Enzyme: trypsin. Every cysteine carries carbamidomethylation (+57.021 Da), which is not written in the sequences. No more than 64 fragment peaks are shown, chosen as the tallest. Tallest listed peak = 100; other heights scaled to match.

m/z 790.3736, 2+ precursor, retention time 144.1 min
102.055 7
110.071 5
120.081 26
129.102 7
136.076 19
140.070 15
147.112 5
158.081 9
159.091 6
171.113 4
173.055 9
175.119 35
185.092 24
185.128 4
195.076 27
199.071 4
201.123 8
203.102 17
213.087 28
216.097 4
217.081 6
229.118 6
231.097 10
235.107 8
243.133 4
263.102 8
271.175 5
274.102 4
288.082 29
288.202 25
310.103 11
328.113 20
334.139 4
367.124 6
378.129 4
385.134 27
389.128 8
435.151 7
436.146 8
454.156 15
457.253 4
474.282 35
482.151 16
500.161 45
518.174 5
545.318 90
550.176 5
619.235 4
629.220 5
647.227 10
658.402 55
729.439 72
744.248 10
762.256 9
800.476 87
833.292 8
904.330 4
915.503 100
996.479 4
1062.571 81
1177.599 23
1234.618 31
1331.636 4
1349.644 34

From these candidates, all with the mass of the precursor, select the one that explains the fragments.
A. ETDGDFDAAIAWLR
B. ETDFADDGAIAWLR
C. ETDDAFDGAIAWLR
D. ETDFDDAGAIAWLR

The peptide is ETDGDFDAAIAWLR (A). Number of matched b and y ions: 14 for A, 9 for B, 9 for C and 9 for D.

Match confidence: confident
Marked peaks: a1 102.055 | imm. F 120.081 | imm. W 159.091 | DG internal 173.055 | y1 175.119 | AI internal 185.128 | TD-H2O internal 199.071 | a2 203.102 | b2-H2O 213.087 | TD internal 217.081 | b2 231.097 | DF-CO internal 235.107 | DF internal 263.102 | y2-NH3 271.175 | TDG internal 274.102 | DGD internal 288.082 | y2 288.202 | b3-H2O 328.113 | FDA internal 334.139 | DFD internal 378.129 | b4-H2O 385.134 | TDGD internal 389.128 | DGDF internal 435.151 | y3-NH3 457.253 | y3 474.282 | b5-H2O 500.161 | b5 518.174 | y4 545.318 | b6-H2O 647.227 | y5 658.402 | y6 729.439 | b7-H2O 762.256 | y7 800.476 | b8-H2O 833.292 | b9-H2O 904.330 | y8 915.503 | y9 1062.571 | y10 1177.599 | y11 1234.618 | y12-H2O 1331.636 | y12 1349.644